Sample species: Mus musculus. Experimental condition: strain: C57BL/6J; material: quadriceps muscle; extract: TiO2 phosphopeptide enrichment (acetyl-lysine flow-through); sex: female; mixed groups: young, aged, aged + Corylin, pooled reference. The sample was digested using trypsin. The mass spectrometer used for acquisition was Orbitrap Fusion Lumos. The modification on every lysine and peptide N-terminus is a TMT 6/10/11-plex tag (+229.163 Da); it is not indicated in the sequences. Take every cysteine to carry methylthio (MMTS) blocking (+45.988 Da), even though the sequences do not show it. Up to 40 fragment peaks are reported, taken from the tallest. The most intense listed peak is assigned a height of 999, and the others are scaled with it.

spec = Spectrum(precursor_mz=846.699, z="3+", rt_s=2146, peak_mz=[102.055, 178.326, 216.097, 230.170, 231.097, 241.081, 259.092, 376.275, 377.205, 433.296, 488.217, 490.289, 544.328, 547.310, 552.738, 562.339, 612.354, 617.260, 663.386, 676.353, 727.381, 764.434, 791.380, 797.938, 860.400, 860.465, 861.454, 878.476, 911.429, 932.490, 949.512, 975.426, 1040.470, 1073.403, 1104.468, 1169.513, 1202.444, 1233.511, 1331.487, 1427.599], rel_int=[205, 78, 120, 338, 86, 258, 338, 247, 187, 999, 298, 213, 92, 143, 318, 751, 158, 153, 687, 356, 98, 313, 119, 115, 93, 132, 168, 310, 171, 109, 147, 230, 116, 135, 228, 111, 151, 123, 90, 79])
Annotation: y1 (376.275); y2 (433.296); y3 (562.339); y4 (663.386); y5 (764.434); y6 (878.476); y7 (949.512); b1 (377.205); b2 (490.289); b3 (547.310); b4 (676.353); b5 (791.380); b7 (1073.403); b8 (1202.444); b9 (1331.487); y3-H2O (544.328); y6-H2O (860.465); y6-NH3 (861.454); y7-NH3 (932.490); b4-CH4SO (612.354); b5-CH4SO (727.381); b6-H3PO4 (860.400); b7-H3PO4 (975.426); b8-H3PO4 (1104.468); b9-H3PO4 (1233.511); NT internal (216.097); TE internal (231.097); EE-H2O internal (241.081); EE internal (259.092); imm. E (102.055); cleaved tag (230.170)
Interpretation: M[Oxidation]LGEDS[Phospho]DEEEEANTTEGK (very strong, 99%)
Modifications: oxidation on M1 and phosphorylation on S6
Elemental formula: C93[13C]8H163N22[15N]2O47PS
Monoisotopic mass: 2537.0770 Da
Share of listed intensity explained: 84%
Organism: Mus musculus
Precursor neutral mass: 2537.075 Da
Stretches of unproven order: S6-D7